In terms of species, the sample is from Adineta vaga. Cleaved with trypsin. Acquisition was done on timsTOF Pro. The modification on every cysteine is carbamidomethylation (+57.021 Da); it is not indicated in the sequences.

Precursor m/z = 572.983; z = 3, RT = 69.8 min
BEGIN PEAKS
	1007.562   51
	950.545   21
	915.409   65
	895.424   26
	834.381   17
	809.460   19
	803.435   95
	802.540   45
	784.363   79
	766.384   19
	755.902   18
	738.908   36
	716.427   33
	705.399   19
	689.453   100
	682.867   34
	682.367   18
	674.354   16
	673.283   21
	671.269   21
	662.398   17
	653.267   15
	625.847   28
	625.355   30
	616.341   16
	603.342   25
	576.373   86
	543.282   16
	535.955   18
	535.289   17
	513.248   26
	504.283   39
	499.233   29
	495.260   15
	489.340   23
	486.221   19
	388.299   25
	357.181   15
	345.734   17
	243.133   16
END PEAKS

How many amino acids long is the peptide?
16 residues long.

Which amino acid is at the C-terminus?
Lysine, symbol K.

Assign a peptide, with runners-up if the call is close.
LPAACVGDMIISTIKK (0.99)

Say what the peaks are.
[(489.34, "y4"), (499.23, "PAACV internal"), (513.25, "b5"), (535.29, "y15(3+)"), (576.37, "y5"), (674.35, "y12-NH3(2+)"), (682.87, "y12(2+)"), (689.45, "y6"), (784.36, "b8"), (802.54, "y7"), (915.41, "b9")]
Probably co-isolated: IELNEIGPHIDLTVR (3+, m/z 573.65): b2 243.13, y5 603.34, y6 716.43, y8 950.55, y9 1007.56